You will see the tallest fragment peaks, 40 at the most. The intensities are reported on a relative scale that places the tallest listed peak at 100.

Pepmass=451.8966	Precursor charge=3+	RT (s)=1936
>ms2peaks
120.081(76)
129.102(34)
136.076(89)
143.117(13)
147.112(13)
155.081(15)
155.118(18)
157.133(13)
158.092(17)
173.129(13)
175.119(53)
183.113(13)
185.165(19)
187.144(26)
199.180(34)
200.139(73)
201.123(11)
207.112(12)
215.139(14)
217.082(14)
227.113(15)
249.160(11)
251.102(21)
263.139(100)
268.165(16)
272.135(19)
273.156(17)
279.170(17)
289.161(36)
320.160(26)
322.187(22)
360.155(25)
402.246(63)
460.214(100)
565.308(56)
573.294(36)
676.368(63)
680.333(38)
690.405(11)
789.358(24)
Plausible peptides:
1. SRTDLTDYLNR - 99%
PTMs: none
Calculated monoisotopic mass: 1352.6684 Da
Error: -0.3 ppm
Cleavages seen: 7 of 10
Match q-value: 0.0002
Precursor neutral mass: 1352.668 Da
Peptide ends: one end was not made by the enzyme
Peak assignments: 136.076 (Imm-Y), 158.092 (y1-NH3), 175.119 (y1), 187.144 (int(LT-CO)), 215.139 (int(LT)), 217.082 (int(TD)), 227.113 (b2-NH3), 272.135 (y2-NH3), 289.161 (y2), 402.246 (y3), 460.214 (b4), 565.308 (y4), 573.294 (b5), 680.333 (y5)

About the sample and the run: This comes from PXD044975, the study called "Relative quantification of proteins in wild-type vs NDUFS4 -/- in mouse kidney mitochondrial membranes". The material is from Mus musculus. Experimental condition: material: kidney mitochondrial membranes; genotype: wild type; health: healthy; time: age 4-5 weeks. Protein cleavage by trypsin. Instrument = Q Exactive HF; fragmentation = HCD.